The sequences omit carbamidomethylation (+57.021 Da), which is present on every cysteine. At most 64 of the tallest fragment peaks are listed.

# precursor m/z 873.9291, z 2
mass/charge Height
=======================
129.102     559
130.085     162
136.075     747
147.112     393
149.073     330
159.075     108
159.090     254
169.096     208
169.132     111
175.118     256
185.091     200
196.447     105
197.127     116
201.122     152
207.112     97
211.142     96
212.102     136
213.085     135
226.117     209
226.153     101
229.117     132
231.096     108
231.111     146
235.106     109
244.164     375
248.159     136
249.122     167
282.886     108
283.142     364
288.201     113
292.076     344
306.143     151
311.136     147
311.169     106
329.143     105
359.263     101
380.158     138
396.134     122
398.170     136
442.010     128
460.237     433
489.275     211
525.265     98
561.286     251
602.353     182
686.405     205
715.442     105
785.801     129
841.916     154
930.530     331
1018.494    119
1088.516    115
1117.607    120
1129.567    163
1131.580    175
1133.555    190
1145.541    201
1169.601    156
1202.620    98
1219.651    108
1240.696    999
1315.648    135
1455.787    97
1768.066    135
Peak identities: 175.12 y1; 288.20 y2; 489.28 y4; 602.35 y5; 715.44 y6; 930.53 y8; 1240.70 y11; 1455.79 y13; 292.08 b2; 311.17 PNV internal
Best match: MCSQPNVSQLLSNIR - 90%
Chemical formula: C71H123N23O24S2
Theoretical neutral mass: 1745.8553 Da
Further peaks fit a co-eluting peptide: FYSFALDQTITPDTK, 2+, precursor 873.93. Ions: 147.11 y1; 248.16 y2; 311.14 b2; 398.17 b3; 460.24 y4; 561.29 y5; 1018.49 y9; 1131.58 y10; 1202.62 y11

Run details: The sample material stems from Sparus aurata. The sample: material: skin mucus; treatment: repeated net-handling. Cleavage enzyme: trypsin. Instrument | Q Exactive.